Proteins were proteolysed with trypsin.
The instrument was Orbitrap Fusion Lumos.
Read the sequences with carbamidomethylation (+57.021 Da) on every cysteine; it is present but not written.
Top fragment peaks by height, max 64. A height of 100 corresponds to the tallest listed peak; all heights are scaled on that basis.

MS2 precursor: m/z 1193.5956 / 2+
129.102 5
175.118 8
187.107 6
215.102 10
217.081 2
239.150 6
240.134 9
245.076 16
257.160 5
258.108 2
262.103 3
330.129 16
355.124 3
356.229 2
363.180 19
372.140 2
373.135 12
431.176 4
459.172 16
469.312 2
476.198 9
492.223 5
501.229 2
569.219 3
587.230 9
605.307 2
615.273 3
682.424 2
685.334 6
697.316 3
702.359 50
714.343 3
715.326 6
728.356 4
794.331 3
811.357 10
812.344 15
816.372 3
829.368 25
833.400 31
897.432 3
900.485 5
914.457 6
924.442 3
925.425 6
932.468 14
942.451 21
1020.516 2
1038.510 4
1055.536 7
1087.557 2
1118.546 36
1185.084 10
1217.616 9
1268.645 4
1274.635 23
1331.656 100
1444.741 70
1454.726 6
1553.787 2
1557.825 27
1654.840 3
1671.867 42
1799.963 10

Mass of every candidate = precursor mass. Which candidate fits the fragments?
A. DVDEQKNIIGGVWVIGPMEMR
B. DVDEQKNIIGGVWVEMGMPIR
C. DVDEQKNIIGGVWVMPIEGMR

Answer: C, DVDEQKNIIGGVWVMPIEGMR. The matched b and y ions number 23 for A, 23 for B and 27 for C.

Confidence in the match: firm
Fragment matches: 175.118 y_1, 187.107 a_2, 215.102 b_2, 217.081 int. DE-CO, 245.076 int. DE, 257.160 int. QK, 258.108 int. EQ, 330.129 b_3, 355.124 int. DEQ-H2O, 356.229 int. KNI, 363.180 y_3, 373.135 int. DEQ, 431.176 a_4, 459.172 b_4, 469.312 int. KNII, 492.223 y_4, 501.229 int. DEQK, 569.219 b_5-H2O, 587.230 b_5, 605.307 y_5, 685.334 y_6-NH3, 697.316 b_6-H2O, 702.359 y_6, 715.326 b_6, 811.357 b_7-H2O, 812.344 b_7-NH3, 816.372 y_7-NH3, 829.368 b_7, 833.400 y_7, 900.485 y_16++, 914.457 y_8-H2O, 924.442 b_8-H2O, 925.425 b_8-NH3, 932.468 y_8, 942.451 b_8, 1020.516 y_18-NH3++, 1038.510 b_9-NH3, 1055.536 b_9, 1118.546 y_9, 1185.084 precursor-NH3++, 1217.616 y_10, 1268.645 b_12, 1274.635 y_11, 1331.656 y_12, 1444.741 y_13, 1454.726 b_13, 1553.787 b_14, 1557.825 y_14, 1654.840 y_15-NH3, 1671.867 y_15, 1799.963 y_16